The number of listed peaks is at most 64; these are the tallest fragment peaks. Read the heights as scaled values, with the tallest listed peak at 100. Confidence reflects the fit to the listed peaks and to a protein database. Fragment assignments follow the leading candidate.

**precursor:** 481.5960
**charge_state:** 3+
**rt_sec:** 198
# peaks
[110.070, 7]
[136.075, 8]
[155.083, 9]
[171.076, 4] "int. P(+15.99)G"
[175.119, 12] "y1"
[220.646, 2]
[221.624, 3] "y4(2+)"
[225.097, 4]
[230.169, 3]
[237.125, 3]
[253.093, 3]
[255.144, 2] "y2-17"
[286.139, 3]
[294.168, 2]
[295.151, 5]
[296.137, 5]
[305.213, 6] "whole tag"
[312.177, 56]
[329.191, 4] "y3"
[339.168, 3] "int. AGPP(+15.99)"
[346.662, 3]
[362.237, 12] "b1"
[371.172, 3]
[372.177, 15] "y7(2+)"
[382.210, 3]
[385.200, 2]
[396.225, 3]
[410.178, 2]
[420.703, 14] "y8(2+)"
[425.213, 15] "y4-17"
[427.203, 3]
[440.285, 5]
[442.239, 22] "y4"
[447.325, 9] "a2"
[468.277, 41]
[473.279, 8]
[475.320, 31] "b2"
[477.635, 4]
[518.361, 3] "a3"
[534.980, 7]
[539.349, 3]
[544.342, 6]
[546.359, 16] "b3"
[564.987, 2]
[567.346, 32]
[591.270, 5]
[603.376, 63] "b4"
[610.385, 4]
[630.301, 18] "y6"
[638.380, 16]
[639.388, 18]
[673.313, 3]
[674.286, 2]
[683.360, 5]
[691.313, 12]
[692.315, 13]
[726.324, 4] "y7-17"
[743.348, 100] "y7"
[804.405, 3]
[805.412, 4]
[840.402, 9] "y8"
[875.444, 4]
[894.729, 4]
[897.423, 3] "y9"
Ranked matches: {"(+304.21)-GLAGPP(+15.99)GMP(+15.99)GPR": "fairly high, 90%"}
PTMs: a TMTpro tag on the N-terminus, oxidation on P6 and oxidation on P9 | Chemical formula: C56[13C]7H104N16[15N]2O18S | Monoisotopic mass: 1441.7672 Da | Cleavages seen: 9 of 11 | Source protein: Collagen alpha-1(III) chain (COL3A1, P02461) | Organism: Homo sapiens

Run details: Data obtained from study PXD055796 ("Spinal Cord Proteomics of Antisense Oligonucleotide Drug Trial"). Sample origin: Homo sapiens. The digest was prepared with trypsin. Spectra were recorded on Orbitrap Astral using HCD fragmentation.